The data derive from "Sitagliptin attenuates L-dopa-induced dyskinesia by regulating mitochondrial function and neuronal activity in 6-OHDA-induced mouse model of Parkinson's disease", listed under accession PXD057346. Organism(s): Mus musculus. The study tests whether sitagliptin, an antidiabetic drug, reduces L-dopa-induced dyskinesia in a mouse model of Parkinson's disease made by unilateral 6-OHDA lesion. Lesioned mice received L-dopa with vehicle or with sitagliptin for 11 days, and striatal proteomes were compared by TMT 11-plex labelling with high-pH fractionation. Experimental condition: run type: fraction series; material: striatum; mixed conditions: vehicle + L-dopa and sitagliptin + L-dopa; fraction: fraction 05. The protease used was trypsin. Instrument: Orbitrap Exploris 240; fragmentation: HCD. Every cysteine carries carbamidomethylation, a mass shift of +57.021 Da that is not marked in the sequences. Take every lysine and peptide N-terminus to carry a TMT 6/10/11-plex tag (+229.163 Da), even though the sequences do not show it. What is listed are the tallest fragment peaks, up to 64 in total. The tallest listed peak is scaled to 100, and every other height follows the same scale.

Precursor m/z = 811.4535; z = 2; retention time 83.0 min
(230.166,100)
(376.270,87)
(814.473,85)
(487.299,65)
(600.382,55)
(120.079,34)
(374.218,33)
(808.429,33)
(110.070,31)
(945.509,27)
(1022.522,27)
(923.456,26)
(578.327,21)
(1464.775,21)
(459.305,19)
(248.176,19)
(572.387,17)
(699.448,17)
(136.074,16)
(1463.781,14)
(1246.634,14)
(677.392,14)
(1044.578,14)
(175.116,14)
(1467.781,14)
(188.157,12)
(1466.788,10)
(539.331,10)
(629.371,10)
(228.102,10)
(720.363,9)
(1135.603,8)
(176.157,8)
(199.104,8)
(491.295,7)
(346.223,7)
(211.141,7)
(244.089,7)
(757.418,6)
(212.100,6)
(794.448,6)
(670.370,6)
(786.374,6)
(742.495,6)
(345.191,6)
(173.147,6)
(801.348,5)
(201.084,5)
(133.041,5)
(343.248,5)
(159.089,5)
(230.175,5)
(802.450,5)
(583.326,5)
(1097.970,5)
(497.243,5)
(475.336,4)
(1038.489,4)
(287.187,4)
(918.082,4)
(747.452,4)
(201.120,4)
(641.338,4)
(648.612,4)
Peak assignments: {"376.270": "y1", "491.295": "y2", "578.327": "y3", "677.392": "y4", "808.429": "y5", "923.456": "y6", "1022.522": "y7", "1135.603": "y8", "287.187": "b1", "374.218": "b2", "487.299": "b3", "600.382": "b4", "699.448": "b5", "814.473": "b6", "945.509": "b7", "1044.578": "b8", "1246.634": "b10", "346.223": "a2", "459.305": "a3", "572.387": "a4", "802.450": "p-H2O++", "201.120": "internal SL", "230.166": "whole tag"}
Candidates:
- GSLIVDMVSDK | 99%
Formula: C65[13C]8H126N14[15N]2O22S | Explained intensity: 65% | Bonds covered: 10 of 10 | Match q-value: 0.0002 | Protein match: Glutamate receptor ionotropic, NMDA 2A (Grin2a, P35436) | Location: 928-938